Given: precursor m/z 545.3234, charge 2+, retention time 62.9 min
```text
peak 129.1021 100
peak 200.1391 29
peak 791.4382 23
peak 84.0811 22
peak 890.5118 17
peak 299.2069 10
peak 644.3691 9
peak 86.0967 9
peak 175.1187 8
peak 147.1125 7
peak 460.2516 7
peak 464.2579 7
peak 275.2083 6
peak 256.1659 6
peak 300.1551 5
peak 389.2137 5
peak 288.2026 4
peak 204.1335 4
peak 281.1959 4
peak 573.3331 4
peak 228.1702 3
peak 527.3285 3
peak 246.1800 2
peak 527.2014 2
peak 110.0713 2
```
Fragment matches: 129.1021 (y(1)-H2O+), 200.1391 (b(2)+), 791.4382 (y(7)+), 84.0811 (Imm-K-NH3), 890.5118 (y(8)+), 299.2069 (b(3)+), 644.3691 (y(6)+), 86.0967 (Imm-L/I), 147.1125 (y(1)+), 460.2516 (y(4)+), 256.1659 (internal AIA), 389.2137 (y(3)+), 281.1959 (b(3)-H2O+), 573.3331 (y(5)+), 228.1702 (internal KV)
Plausible peptides:
1. AKVFAIANQK - high
Chemical formula: C50H84N14O13 | Precursor error: -1.8 ppm | Intensity explained: 86% | Taxon: Pseudomonas putida | Stretches of unproven order: A1-K2, N8-Q9

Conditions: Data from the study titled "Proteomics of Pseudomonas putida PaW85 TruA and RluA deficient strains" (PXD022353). Sample organism: Pseudomonas putida KT2440. Recorded for this sample: strain: PaW85 (KT2440 isogenic); material: whole cells; genotype: rluA deletion; medium: M9 glucose + casamino acids; time: mid-log phase. Protein digestion was performed with trypsin. Instrument: LTQ Orbitrap XL.